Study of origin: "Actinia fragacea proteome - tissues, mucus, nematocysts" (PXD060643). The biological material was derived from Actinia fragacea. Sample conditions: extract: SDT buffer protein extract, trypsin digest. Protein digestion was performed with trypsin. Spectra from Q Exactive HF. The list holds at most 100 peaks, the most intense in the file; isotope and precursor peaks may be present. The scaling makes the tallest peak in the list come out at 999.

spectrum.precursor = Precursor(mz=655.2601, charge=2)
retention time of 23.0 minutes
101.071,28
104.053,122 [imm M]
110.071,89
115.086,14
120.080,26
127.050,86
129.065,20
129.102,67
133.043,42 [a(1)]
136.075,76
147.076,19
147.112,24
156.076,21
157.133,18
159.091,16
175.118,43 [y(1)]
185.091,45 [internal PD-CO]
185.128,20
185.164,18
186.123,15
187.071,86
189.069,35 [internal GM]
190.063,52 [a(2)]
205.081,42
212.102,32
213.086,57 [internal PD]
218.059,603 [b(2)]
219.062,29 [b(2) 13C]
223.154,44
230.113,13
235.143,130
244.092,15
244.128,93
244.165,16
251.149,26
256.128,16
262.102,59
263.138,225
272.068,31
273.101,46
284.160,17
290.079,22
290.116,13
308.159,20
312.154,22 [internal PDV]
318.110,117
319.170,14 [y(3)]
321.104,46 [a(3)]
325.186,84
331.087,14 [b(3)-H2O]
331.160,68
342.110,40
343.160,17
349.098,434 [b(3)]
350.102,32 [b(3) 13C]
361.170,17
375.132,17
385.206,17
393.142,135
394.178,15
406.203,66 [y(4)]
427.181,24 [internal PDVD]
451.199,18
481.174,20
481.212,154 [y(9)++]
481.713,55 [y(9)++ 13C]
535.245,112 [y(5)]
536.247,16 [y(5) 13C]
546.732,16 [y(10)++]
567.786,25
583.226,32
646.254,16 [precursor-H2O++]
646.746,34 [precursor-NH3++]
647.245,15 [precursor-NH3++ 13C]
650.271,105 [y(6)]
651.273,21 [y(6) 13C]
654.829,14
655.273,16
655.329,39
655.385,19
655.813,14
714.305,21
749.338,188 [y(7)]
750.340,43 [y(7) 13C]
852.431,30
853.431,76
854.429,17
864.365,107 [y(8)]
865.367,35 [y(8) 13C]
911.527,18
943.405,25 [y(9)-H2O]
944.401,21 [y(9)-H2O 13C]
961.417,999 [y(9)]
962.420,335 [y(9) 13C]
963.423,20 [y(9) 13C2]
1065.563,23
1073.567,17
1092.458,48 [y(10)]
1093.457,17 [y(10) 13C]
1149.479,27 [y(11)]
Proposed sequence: C[+57.0215]GMPDVDESGSR, 0.99
Chemical formula: C49H80N16O22S2
Calculated monoisotopic mass: 1308.5075 Da
Error: -1.4 ppm
Intensity explained: 63%
Backbone bonds with an ion: 10 of 11
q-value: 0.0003